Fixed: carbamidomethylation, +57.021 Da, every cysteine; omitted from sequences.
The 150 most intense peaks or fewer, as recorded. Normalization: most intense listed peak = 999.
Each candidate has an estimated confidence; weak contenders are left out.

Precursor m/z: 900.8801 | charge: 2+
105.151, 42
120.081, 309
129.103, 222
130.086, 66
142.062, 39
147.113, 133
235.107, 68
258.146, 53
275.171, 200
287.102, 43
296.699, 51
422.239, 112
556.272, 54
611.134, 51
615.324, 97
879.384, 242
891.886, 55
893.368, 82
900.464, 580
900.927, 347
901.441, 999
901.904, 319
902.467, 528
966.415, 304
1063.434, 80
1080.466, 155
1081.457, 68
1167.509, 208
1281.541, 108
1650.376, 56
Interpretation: FSGNNNSNSGGNNDFQK (confident, 99%)
PTMs: none
Elemental formula: C72H105N25O30
Error: -0.1 ppm
Protein match: Thyroid hormone receptor associated protein 3 (THRAP3, F1NY54)
Residues: 857-873
Taxon: Gallus gallus
Precursor neutral mass: 1799.746 Da
Cleavage: one end was not made by the enzyme
Residues whose order the peaks leave open: F1-S2, G3-N5, G10-D14
Ions assigned: F immonium at 120.08 | y9 at 966.42 | y8 at 879.38 | y1-H2O at 129.10 | y11 at 1167.51 | y2 at 275.17 | y10 at 1080.47 | y1 at 147.11 | y3 at 422.24 | y12 at 1281.54 | y10-NH3 at 1063.43 | b2 at 235.11 | y1-NH3 at 130.09 | parent-H2O++ at 891.89 | y2-NH3 at 258.15

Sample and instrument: The sample was obtained from Gallus gallus. Sample details: material: mitotic chromosome scaffold; silac mix: SMC2 on versus SMC2 off. The digest was prepared with trypsin. Tandem mass spectra were obtained on LTQ Orbitrap Velos.